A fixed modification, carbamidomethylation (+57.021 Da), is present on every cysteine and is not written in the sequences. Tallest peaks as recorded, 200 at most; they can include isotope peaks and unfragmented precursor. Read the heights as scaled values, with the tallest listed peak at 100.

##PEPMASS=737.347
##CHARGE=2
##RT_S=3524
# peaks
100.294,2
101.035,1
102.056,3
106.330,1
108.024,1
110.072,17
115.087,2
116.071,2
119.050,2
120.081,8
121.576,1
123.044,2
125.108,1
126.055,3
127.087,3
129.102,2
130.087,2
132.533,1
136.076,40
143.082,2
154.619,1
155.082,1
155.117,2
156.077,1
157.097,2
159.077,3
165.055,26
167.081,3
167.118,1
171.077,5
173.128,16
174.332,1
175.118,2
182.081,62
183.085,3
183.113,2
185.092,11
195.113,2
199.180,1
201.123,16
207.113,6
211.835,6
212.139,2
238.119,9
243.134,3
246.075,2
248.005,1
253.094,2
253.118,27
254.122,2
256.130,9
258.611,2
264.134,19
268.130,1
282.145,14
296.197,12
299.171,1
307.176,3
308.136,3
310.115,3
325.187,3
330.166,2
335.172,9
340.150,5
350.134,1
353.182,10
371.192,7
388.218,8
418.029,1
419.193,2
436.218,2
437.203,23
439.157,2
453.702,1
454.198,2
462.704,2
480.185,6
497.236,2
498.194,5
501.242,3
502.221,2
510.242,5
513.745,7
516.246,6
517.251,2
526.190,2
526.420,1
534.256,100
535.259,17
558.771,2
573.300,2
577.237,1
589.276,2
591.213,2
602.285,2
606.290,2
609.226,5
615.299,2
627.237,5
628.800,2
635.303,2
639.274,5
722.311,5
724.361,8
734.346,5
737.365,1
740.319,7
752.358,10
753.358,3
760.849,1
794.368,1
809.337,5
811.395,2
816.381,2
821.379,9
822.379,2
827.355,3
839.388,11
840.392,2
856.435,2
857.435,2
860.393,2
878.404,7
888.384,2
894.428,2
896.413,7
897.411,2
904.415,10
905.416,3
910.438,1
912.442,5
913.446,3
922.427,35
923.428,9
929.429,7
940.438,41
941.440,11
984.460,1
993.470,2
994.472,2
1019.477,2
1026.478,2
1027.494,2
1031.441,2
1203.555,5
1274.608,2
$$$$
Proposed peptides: {"LSLEGDHSTPPSAY": 0.99}
PTMs: none
Bond coverage: 10 of 13
Neutral mass: 1472.679 Da
Peptide ends: one end was not made by the enzyme
Residues the ladder does not order: L1-S2, L3-E4, G5-D6
Assigned peaks:
m/z 534.256: y(5)
m/z 182.081: y(1)
m/z 940.438: b(9)
m/z 136.076: imm(Y)
m/z 922.427: b(9)-H2O
m/z 253.118: y(2)
m/z 437.203: y(4)
m/z 264.134: internal-PPS-H2O
m/z 535.259: y(5) isotope
m/z 110.072: imm(H)
m/z 201.123: b(2)
m/z 173.128: a(2)
m/z 282.145: internal-PPS
m/z 296.197: b(3)-H2O
m/z 941.440: b(9) isotope
m/z 185.092: internal-PS
m/z 839.388: b(8)
m/z 353.182: internal-PPSA
m/z 752.358: b(7)
m/z 923.428: b(9)-H2O isotope
m/z 821.379: b(8)-H2O
m/z 256.130: internal-PSA
m/z 238.119: internal-PSA-H2O
m/z 724.361: a(7)
m/z 516.246: y(5)-H2O
m/z 1203.555: b(12)-H2O
m/z 510.242: b(10)-H2O 2+
m/z 734.346: b(7)-H2O
m/z 912.442: a(9)
m/z 340.150: y(3)
m/z 243.134: internal-LE
m/z 159.077: internal-SA
m/z 753.358: b(7) isotope
m/z 102.056: imm(E)
m/z 310.115: internal-GDH
m/z 183.085: y(1) isotope
m/z 913.446: a(9) isotope
m/z 167.081: internal-PS-H2O
m/z 330.166: internal-SLE
m/z 1019.477: b(10)-H2O
m/z 840.392: b(8) isotope
m/z 195.113: internal-PP
m/z 183.113: b(2)-H2O
m/z 558.771: b(11)-H2O 2+
m/z 615.299: b(6)
m/z 157.097: internal-PS-CO
m/z 253.094: internal-DH
m/z 439.157: internal-EGDH
m/z 517.251: y(5)-H2O isotope
m/z 602.285: b(12)-H2O 2+
m/z 419.193: y(4)-H2O
m/z 1274.608: b(13)-H2O
m/z 254.122: y(2) isotope
m/z 822.379: b(8)-H2O isotope
m/z 1031.441: y(10)
m/z 635.303: y(6)
m/z 811.395: a(8)
m/z 167.118: internal-PP-CO

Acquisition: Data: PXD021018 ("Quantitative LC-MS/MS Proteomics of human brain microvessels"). Species: Homo sapiens. Recorded for this sample: material: brain microvessels; extract: tryptic peptides (FASP). Proteolytic enzyme: trypsin. Instrument and fragmentation method: Q Exactive HF, HCD.